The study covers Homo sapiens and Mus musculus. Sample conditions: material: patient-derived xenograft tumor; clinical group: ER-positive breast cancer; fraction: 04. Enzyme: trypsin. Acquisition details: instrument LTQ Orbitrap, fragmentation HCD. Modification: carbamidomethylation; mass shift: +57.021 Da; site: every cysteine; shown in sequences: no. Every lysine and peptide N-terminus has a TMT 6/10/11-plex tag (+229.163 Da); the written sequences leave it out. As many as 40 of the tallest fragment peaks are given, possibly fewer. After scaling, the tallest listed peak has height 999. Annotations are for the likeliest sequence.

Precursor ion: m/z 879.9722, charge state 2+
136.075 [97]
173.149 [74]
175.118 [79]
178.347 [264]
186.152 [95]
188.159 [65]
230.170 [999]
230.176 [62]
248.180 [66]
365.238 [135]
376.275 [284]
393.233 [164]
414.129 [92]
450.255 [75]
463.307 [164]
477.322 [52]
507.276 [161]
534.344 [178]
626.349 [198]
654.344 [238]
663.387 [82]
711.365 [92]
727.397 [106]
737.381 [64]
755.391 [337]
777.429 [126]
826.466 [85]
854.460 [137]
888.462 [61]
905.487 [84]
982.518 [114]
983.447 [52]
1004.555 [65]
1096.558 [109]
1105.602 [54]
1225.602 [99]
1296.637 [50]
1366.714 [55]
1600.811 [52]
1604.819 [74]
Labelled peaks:
y1 +K	376.275
y2 +S	463.307
y3 +A	534.344
y4 +E	663.387
y5 +N	777.429
y6 +Q	905.487
y7 +V	1004.555
y8 +T	1105.602
y11 +GGF	1366.714
b1 +Y	393.233
b2 +G	450.255
b3 +G	507.276
b4 +F	654.344
b5 +T	755.391
b6 +V	854.460
b7 +Q	982.518
b8 +N	1096.558
b9 +E	1225.602
b10 +A	1296.637
y6-NH3	888.462
b5-H2O	737.381
a1	365.238
a4	626.349
a5	727.397
a6	826.466
Imm-Y	136.075
intact tag	230.170
Possible peptides:
1. YGGFTVQNEASK, almost certain
Calculated monoisotopic mass: 1757.9354 Da; Matched intensity: 79%; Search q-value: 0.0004; Source protein: Fibrinogen beta chain (Fgb, Q8K0E8); Location: 346-357; Protein's organism: Mus musculus; Measured neutral mass: 1757.930 Da; Specificity: one end was not made by the enzyme; Order taken from the database: none